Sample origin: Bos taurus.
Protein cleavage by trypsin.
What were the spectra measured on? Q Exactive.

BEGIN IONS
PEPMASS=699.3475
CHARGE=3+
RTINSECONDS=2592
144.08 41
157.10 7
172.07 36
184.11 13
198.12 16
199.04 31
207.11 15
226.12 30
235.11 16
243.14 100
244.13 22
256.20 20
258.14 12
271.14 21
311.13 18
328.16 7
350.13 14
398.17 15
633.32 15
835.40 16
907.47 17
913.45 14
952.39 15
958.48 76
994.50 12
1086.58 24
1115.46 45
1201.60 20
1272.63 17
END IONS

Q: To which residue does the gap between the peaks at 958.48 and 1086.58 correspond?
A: Gap: 128.10 | Match: lysine (K) | Residue mass: 128.09

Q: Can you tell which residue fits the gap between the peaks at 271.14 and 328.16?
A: The two peaks differ by 57.02; this matches glycine (G), residue mass 57.02.

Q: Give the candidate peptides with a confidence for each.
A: [Carbamidomethyl]-NVGVSFYADKPEVTQEQK (fairly confident)

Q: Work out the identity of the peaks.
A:
633.32 y5
958.48 y8
1086.58 y9
1201.60 y10
1272.63 y11
835.40 y14(2+)
913.45 y16(2+)
172.07 b1
271.14 b2
328.16 b3
258.14 y2-17
311.13 b3-17
144.08 a1
243.14 a2
157.10 internal VG
207.11 internal SF-28
235.11 internal SF
244.13 internal DK
350.13 internal YAD
398.17 internal SFY

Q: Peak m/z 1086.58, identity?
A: m/z 1086.58 corresponds to y9, i.e. the last 9 residues (KPEVTQEQK), charge 1+.